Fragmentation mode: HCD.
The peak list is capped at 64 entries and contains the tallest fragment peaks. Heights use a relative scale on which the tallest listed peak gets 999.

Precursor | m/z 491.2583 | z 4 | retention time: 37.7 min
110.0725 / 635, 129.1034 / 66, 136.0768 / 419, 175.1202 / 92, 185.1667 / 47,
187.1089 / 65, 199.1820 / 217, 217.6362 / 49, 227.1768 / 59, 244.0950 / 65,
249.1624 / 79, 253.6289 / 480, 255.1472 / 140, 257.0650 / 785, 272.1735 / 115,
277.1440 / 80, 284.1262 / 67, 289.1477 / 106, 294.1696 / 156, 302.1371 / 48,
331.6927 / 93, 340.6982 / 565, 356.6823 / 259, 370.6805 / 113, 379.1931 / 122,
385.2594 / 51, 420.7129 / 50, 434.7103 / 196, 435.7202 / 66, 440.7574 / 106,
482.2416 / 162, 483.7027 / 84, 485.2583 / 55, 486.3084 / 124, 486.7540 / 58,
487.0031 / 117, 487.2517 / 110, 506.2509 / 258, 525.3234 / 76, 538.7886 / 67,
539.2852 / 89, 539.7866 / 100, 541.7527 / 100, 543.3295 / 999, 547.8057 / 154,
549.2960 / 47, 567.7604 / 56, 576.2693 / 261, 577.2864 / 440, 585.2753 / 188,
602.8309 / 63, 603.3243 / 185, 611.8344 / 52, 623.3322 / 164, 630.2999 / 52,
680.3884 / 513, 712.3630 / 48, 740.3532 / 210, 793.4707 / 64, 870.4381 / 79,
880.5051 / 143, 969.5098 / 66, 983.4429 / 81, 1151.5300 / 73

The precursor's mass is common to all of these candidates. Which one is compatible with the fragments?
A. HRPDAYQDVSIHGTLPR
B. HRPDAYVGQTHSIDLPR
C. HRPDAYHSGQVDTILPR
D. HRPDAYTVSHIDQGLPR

HRPDAYQDVSIHGTLPR, candidate A.

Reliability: confident
Identified fragments:
Imm-H	110.0725
Imm-Y	136.0768
y1	175.1202
b3-H2O++	187.1089
QD internal	244.0950
b4++	253.6289
y2-NH3	255.1472
y2	272.1735
b2-NH3	277.1440
PDA internal	284.1262
b5++	289.1477
b2	294.1696
DVS internal	302.1371
y6-H2O++	331.6927
y6++	340.6982
b6++	370.6805
y3	385.2594
b7++	434.7103
y8++	440.7574
y4	486.3084
precursor-H2O++++	486.7540
precursor-NH3++++	487.0031
precursor-NH3++++ iso1	487.2517
b4	506.2509
y5-H2O	525.3234
y5	543.3295
y10++	547.8057
a5	549.2960
b10-H2O++	576.2693
b5	577.2864
b10++	585.2753
y11-H2O++	602.8309
y11-NH3++	603.3243
y11++	611.8344
y6	680.3884
a6	712.3630
b6	740.3532
y7	793.4707
y8	880.5051
b8	983.4429
b10-H2O	1151.5300